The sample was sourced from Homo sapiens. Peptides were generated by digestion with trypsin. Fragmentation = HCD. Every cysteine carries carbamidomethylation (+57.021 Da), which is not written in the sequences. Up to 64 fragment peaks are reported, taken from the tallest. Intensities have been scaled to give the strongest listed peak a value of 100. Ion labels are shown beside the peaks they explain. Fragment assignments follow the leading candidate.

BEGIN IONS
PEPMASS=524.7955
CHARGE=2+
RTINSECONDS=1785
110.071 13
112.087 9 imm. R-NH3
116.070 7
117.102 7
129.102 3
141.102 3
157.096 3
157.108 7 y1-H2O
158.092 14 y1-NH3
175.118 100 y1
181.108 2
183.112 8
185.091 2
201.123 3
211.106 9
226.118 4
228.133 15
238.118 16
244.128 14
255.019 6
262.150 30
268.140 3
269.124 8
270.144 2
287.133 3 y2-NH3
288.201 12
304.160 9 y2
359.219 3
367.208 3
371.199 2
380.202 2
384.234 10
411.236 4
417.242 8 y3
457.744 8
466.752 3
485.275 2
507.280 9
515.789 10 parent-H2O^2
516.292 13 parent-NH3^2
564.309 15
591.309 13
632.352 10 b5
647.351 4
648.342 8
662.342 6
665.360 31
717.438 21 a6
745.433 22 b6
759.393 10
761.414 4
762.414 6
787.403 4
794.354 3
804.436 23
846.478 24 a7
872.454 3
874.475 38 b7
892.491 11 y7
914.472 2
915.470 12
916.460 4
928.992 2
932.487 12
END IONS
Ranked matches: {"RTNFILER": "weak, 55%", "another sequence or form": "weak, 45%"}
Neutral mass: 1047.576 Da